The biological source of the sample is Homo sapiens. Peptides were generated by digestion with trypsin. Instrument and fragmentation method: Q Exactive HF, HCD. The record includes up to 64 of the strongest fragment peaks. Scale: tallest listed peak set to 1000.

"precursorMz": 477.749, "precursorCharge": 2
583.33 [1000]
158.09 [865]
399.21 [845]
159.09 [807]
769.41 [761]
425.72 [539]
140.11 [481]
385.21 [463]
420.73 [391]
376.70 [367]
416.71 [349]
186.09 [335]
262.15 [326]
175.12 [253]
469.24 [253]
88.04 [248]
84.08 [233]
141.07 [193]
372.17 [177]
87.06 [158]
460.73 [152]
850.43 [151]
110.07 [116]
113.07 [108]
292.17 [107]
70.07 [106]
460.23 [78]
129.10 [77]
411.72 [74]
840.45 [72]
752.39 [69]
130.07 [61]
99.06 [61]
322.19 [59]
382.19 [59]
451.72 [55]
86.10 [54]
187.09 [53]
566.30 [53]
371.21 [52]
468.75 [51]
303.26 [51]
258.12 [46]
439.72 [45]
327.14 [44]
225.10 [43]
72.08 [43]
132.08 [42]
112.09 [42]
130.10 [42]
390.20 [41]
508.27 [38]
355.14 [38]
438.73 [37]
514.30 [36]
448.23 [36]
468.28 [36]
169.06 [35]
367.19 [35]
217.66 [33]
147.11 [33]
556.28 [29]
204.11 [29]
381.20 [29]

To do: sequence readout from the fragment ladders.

The 2+ precursor at m/z 477.749 corresponds to a neutral mass of 953.483 Da.

y series, reading in from the C-terminus, initial value water plus a proton (19.018):
y1 175.12: +156.10 = R
y2 262.15: +87.03 = S
y3 399.21: +137.06 = H
y(n) 583.33: +184.12 = maybe A + L/I; order not shown
y(n) 769.41: +186.08 = W
y(n) 840.45: +71.04 = A
Step from the final y ion to the whole peptide (MH+): 114.04 = N

With a proton (1.007) as the starting point, the b ladder from the N-terminus reads:
b2 186.09: +185.08 = maybe A + N, or G + Q; order not shown
b3 372.17: +186.08 = W
b(n) 556.28: +184.11 = maybe A + L/I; order not shown
Gap between the last b ion and the whole peptide (MH+, less water): 380.20 = a gap of unknown composition

Combined: NAW[gap 184.11]HSR. These steps give only the mass of each gap.

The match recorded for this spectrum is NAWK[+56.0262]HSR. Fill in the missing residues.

The gap of 184.11 is K[+56.0262], calculated 184.121.
Its calculated mass is 953.483 Da, and the precursor gives 953.483.

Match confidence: highly likely, 90%
Peak identities: y4 583.33 | a2 158.09 | y3 399.21 | immonium W 159.09 | y5 769.41 | y5++ 385.21 | y6++ 420.73 | y5-NH3++ 376.70 | b2 186.09 | y2 262.15 | y1 175.12 | precursor-NH3++ 469.24 | b3 372.17 | a1 87.06 | immonium H 110.07 | y4++ 292.17 | y6-H2O++ 411.72 | y6 840.45 | y5-NH3 752.39 | internal-K[+56.0262]H 322.19 | y3-NH3 382.19 | y4-NH3 566.30 | internal-WK[+56.0262] 371.21 | precursor-H2O++ 468.75 | internal-AW 258.12 | internal-HS 225.10 | immonium R-NH3 112.09 | internal-WK[+56.0262]H 508.27 | b3-NH3 355.14 | b2-NH3 169.06 | b4 556.28 | y3-H2O 381.20